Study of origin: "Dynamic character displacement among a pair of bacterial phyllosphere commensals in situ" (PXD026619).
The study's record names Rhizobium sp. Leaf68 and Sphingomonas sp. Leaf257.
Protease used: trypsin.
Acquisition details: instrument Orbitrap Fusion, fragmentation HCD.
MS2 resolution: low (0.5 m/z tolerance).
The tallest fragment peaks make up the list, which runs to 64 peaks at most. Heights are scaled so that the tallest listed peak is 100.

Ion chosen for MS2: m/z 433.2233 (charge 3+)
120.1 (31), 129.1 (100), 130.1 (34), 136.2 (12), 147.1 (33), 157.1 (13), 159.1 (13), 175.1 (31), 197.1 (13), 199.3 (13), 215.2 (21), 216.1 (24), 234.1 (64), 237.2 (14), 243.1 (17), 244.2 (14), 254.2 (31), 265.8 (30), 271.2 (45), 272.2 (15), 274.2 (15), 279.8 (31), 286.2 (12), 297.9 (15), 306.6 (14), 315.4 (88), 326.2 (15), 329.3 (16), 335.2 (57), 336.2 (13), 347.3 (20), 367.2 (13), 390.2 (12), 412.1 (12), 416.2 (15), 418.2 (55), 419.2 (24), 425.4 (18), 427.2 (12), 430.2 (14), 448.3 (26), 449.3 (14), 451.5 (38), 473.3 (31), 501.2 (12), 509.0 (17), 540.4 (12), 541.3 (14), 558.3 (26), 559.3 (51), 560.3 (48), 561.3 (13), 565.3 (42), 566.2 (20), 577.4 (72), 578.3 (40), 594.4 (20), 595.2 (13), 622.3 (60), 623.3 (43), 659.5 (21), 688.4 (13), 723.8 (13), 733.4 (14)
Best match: NRFM(ox)GVELTSK (confidence 99%)
Modifications: oxidation on M4
Precursor error: -1.2 ppm
Intensity explained: 42%
Backbone bonds with an ion: 9 of 10
Residues whose order the peaks leave open: N1-R2
Peak labels:
120.1 → immonium F
129.1 → y1-H2O
136.2 → b2 2+
147.1 → y1
216.1 → y2-H2O
234.1 → y2
254.2 → b2-NH3
271.2 → b2
335.2 → y3
367.2 → y7 2+
390.2 → a3
418.2 → b3
427.2 → p-H2O 3+
448.3 → y4
565.3 → b4
566.2 → b4 13C
577.4 → y5
622.3 → b5
733.4 → y7